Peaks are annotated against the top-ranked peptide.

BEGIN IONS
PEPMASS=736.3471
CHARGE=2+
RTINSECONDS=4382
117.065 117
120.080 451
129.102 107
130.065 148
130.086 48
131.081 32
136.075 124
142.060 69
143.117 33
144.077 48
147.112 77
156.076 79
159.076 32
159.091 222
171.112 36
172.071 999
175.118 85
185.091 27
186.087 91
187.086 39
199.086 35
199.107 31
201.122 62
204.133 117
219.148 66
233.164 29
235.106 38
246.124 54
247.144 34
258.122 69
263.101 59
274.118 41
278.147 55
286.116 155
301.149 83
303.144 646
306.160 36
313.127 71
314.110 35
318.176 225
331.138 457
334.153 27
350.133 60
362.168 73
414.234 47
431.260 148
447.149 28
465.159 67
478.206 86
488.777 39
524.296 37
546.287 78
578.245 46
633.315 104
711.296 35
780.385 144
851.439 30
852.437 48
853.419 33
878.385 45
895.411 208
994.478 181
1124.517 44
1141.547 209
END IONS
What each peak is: 147.112 [y1 +K], 204.133 [y2 +G], 318.176 [y3 +N], 431.260 [y4 +L], 546.287 [y5 +D], 633.315 [y6 +S], 780.385 [y7 +F], 895.411 [y8 +D], 994.478 [y9 +V], 1141.547 [y10 +F], 331.138 [b2 +[Carbamidomethyl]-SW], 478.206 [b3 +F], 129.102 [y1-H2O], 130.086 [y1-NH3], 301.149 [y3-NH3], 414.234 [y4-NH3], 878.385 [y8-NH3], 1124.517 [y10-NH3], 313.127 [b2-H2O], 117.065 [a1], 303.144 [a2], 144.077 [internal NG-CO], 172.071 [internal NG], 219.148 [internal FV-CO], 235.106 [internal FS], 247.144 [internal FV], 263.101 [internal DF], 306.160 [internal WF-CO], 334.153 [internal WF], 350.133 [internal DFS], 362.168 [internal FVD], 465.159 [internal DFSD], 120.080 [F immonium], 159.091 [W immonium]
Suggested sequence: [Carbamidomethyl]-SWFVDFSDLNGK (confidence 65%)

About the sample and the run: Taxonomy: Phaeodactylum tricornutum. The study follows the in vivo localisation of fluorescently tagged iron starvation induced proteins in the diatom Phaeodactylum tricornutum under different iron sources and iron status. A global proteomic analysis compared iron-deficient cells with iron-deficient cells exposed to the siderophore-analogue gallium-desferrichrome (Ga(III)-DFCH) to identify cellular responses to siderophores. Conditions of this sample: material: cells. Enzyme used for proteolysis: trypsin. Tandem mass spectra were obtained on Q Exactive Plus.